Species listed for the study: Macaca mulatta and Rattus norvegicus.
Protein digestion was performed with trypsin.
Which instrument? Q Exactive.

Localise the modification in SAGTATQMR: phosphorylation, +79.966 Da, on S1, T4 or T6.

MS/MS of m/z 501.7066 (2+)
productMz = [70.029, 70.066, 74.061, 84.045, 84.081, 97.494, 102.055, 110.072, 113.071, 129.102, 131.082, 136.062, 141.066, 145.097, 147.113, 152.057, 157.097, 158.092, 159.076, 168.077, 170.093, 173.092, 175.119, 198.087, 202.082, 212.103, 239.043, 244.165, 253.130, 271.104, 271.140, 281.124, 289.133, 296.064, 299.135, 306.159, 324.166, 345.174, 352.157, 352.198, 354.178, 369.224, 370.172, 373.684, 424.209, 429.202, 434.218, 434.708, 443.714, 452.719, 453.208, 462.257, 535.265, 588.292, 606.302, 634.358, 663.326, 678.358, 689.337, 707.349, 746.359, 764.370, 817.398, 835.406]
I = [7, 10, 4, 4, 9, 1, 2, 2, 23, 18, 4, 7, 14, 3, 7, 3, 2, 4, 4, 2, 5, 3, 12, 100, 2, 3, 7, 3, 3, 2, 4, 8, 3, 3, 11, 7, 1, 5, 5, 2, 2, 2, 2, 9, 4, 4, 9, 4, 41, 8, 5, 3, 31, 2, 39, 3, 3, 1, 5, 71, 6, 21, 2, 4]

The assignment to S1 agrees with b2 at 239.043, y6 at 707.349 and y7 at 764.370, while the assignment to T4 does not. S1 accounts for y4 at 535.265, y5 at 606.302 and y6 at 707.349, which T6 cannot do. The modification is located at S1, i.e. S[+79.9663]AGTATQMR.

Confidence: near certain
Peak assignments:
m/z 74.061: Imm-T
m/z 84.045: Imm-Q-NH3
m/z 131.082: internal GT-CO
m/z 141.066: b2-H3PO4
m/z 145.097: internal TA-CO
m/z 158.092: y1-NH3
m/z 159.076: internal GT
m/z 173.092: internal TA
m/z 175.119: y1
m/z 198.087: b3-H3PO4
m/z 239.043: b2
m/z 289.133: y2-NH3
m/z 296.064: b3
m/z 299.135: b4-H3PO4
m/z 306.159: y2
m/z 345.174: y6-H2O(2+)
m/z 354.178: y6(2+)
m/z 370.172: b5-H3PO4
m/z 373.684: y7-H2O(2+)
m/z 434.218: y3
m/z 452.719: precursor-H3PO4(2+)
m/z 535.265: y4
m/z 588.292: y5-H2O
m/z 606.302: y5
m/z 689.337: y6-H2O
m/z 707.349: y6
m/z 746.359: y7-H2O
m/z 764.370: y7
m/z 817.398: y8-H2O
m/z 835.406: y8